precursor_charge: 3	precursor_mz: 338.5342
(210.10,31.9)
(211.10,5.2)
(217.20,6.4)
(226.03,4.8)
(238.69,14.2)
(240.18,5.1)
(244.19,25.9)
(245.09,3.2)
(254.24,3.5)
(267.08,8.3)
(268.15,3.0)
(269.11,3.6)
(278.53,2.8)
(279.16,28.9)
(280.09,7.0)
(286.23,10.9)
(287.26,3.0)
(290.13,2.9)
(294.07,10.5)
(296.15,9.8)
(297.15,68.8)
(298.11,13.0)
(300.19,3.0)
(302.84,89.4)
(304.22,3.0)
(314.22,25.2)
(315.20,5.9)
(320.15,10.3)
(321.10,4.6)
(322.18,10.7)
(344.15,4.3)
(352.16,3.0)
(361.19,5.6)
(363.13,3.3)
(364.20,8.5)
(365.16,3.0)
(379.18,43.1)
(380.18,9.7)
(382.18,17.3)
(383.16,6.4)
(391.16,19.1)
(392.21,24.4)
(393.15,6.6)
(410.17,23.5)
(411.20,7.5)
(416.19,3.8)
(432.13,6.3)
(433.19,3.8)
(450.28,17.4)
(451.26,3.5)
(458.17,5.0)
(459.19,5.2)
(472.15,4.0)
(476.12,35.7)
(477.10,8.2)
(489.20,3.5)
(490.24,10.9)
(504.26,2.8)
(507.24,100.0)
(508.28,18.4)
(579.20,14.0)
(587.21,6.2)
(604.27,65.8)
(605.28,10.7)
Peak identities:
450.28: y_3 +FRK
604.27: y_5 +PG
302.84: y_5++
297.15: b_3 +QVS(-h2o)
410.17: b_4 +I
210.10: b_2-H2O
392.21: b_4-H2O
269.11: a_3
490.24: y_4-NH3 or b_5-NH3
507.24: y_4 or b_5
411.20: b_4 iso1
451.26: y_3 iso1
605.28: y_5 iso1
Sequence: QVS(-h2o)IPGFRK, 85%
PTMs: dehydration on S3
Theoretical neutral mass: 1012.5818 Da
Mass error: -1.0 ppm
Matched intensity: 49%
Protein: Trigger factor (tig, P80698)
Position in protein: 38-46
Species: Bacillus subtilis
Measured neutral mass: 1012.581 Da
Order not shown by the fragments: Q1-S3, P5-G6, F7-K9

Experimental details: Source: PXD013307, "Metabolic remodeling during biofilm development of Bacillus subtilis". The biological source of the sample is Bacillus subtilis subsp. subtilis NCIB 3610 = ATCC 6051 = DSM 10. Sample details: strain: NCIB 3610; material: pellicle biofilm cells; time: 32 h. Digestion of the proteins employed trypsin. The fragmentation method was HCD. Fragment masses are of low resolution, good to about 0.5 m/z.